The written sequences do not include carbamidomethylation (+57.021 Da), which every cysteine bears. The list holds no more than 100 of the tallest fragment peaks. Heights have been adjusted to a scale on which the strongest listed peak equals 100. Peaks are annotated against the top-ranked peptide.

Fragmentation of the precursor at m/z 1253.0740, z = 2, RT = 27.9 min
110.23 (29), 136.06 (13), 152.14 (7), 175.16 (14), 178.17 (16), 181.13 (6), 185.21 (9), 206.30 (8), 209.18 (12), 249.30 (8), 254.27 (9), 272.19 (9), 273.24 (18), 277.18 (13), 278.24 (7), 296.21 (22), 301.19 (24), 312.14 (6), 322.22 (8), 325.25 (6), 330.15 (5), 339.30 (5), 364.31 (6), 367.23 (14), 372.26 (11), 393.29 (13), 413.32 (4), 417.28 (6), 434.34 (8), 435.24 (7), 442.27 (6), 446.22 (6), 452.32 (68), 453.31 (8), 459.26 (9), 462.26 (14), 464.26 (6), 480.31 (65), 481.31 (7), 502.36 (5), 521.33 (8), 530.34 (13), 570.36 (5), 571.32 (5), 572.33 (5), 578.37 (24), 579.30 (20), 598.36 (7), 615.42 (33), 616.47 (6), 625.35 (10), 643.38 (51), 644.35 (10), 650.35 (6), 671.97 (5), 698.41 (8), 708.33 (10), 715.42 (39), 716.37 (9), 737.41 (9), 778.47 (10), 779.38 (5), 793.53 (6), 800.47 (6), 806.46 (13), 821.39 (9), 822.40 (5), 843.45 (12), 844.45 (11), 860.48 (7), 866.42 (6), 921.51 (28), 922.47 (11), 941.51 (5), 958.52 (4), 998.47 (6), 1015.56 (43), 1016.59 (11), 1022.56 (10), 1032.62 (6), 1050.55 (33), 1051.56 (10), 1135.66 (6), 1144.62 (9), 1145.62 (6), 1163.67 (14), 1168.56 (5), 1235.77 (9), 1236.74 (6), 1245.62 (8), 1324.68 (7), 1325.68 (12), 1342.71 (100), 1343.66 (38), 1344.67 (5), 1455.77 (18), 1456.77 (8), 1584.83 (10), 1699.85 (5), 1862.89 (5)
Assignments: 110.23 = immonium H, 136.06 = immonium Y, 175.16 = y1, 185.21 = b2, 254.27 = b3-H2O, 272.19 = b3, 322.22 = y2, 325.25 = b4-H2O, 393.29 = y3, 452.32 = a5, 462.26 = b5-H2O, 480.31 = b5, 481.31 = b5 isotope, 521.33 = y4, 578.37 = y5, 615.42 = a6, 625.35 = b6-H2O, 643.38 = b6, 644.35 = b6 isotope, 671.97 = y12(2+), 698.41 = y6-NH3, 715.42 = y6, 716.37 = y6 isotope, 778.47 = a7, 806.46 = b7, 844.45 = y7, 921.51 = b8, 922.47 = b8 isotope, 941.51 = y8-NH3, 958.52 = y8, 998.47 = y9-NH3, 1015.56 = y9, 1016.59 = y9 isotope, 1022.56 = a9, 1032.62 = b9-H2O, 1050.55 = b9, 1051.56 = b9 isotope, 1135.66 = a10, 1144.62 = y10, 1163.67 = b10, 1245.62 = y11, 1324.68 = y12-H2O, 1325.68 = y12-NH3, 1342.71 = y12, 1343.66 = y12 isotope, 1455.77 = y13, 1456.77 = y13 isotope, 1584.83 = y14, 1699.85 = y15, 1862.89 = y16
Putative peptide: LASAHYYDELPTEGNEHGQAFR (99%)
Modified residues: none; Calculated monoisotopic mass: 2504.1357 Da; Error: -0.9 ppm; Matched intensity: 68%; Cleavages seen: 19 of 21; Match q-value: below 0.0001; From protein: Fumarate hydratase class I, anaerobic (fumB, P14407); Taxon: Escherichia coli; Stretches of unproven order: L1-A2, A4-H5

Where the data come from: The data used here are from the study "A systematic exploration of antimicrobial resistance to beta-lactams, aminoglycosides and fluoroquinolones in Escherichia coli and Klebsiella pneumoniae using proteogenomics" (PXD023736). Sample species: Escherichia coli. The sample: material: cell pellet; medium: Mueller-Hinton II broth; time: overnight culture. The proteins were cleaved with trypsin. Setup: Orbitrap Fusion Lumos, HCD. Fragment m/z values are accurate only to about 0.5.